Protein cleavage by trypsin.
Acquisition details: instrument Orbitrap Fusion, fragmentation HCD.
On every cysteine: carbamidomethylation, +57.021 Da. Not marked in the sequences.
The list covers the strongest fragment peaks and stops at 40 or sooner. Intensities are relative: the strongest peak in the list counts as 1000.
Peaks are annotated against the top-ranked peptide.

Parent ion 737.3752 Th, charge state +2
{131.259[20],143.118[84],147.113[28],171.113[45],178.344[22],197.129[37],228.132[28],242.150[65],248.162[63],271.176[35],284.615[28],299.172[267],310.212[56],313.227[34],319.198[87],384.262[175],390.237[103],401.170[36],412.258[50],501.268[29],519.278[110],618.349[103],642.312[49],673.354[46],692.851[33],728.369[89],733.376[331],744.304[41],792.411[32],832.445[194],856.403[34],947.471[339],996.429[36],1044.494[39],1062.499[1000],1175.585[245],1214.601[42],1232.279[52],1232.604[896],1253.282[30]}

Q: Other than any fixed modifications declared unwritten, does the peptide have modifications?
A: Yes. Modification list: deamidation on N7.

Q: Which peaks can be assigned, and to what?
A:
  147.113 y1 +K
  248.162 y2 +T
  319.198 y3 +A
  390.237 y4 +A
  519.278 y5 +E
  618.349 y6 +V
  733.376 y7 +D
  832.445 y8 +V
  947.471 y9 +N(deam)
  1062.499 y10 +D
  1175.585 y11 +L
  1232.604 y12 +G
  673.354 y13^2 +I
  242.150 b3 +AGI
  299.172 b4 +G
  412.258 b5 +L
  642.312 b7 +DN(deam)
  856.403 b9 +VD
  501.268 y5-H2O
  1044.494 y10-H2O
  1214.601 y12-H2O
  692.851 y14-H2O^2
  271.176 a4
  384.262 a5
  728.369 parent-H2O^2
  143.118 int. GI-CO
  171.113 int. GI
  401.170 int. GLDN(deam)

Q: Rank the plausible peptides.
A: AGIGLDN(deam)VDVEAATK
Conf.: 99%

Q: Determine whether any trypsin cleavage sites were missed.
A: Missed cleavages: none.

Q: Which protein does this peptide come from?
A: D-3-phosphoglycerate dehydrogenase (serA, A0A0D8FW32), residues 71 to 85.

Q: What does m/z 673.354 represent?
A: The peak at m/z 673.354 is the ion y13^2, which here means the last 13 residues (IGLDNVDVEAATK), charge 2+.

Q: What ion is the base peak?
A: m/z 1062.499 is labelled y10, which refers to the last 10 residues (DNVDVEAATK), charge 1+.